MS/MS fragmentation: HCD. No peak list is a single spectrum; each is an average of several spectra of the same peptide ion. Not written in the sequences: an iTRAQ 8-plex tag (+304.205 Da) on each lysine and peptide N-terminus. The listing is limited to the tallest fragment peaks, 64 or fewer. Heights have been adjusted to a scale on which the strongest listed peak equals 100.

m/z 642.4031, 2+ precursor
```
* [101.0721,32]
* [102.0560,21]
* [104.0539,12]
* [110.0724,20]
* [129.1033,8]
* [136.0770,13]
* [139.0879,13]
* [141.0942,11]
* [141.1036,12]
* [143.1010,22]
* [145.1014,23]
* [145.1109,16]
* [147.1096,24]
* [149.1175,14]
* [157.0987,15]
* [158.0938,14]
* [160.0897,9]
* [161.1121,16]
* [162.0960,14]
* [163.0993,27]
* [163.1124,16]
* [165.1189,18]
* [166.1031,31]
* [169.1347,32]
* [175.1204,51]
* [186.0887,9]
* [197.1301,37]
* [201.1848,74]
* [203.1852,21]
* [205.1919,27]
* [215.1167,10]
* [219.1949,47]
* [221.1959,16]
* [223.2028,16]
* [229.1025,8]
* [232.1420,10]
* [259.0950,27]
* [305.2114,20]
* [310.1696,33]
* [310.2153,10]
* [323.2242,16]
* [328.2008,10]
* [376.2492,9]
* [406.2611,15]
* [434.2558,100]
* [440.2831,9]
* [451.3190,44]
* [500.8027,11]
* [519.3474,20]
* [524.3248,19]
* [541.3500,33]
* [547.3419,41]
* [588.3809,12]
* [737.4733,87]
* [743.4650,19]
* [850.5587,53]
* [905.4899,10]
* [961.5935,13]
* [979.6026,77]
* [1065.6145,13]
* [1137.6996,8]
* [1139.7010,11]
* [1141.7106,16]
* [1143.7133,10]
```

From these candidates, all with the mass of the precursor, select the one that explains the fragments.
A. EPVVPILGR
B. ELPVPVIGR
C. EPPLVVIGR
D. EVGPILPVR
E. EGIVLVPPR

The answer is B. In terms of matched b and y ions, the counts are 4 for A, 8 for B, 4 for C, 4 for D and 3 for E.

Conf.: 99%
Assigned peaks: imm(E) 102.0560, y(1)-NH3 158.0938, y(1) 175.1204, y(2)-NH3 215.1167, y(2) 232.1420, cleaved tag 305.2114, int LPV 310.2153, y(3)-NH3 328.2008, a(1) 406.2611, b(1) 434.2558, a(2) 519.3474, y(5)-NH3 524.3248, y(5) 541.3500, b(2) 547.3419, y(7) 737.4733, b(4) 743.4650, y(8) 850.5587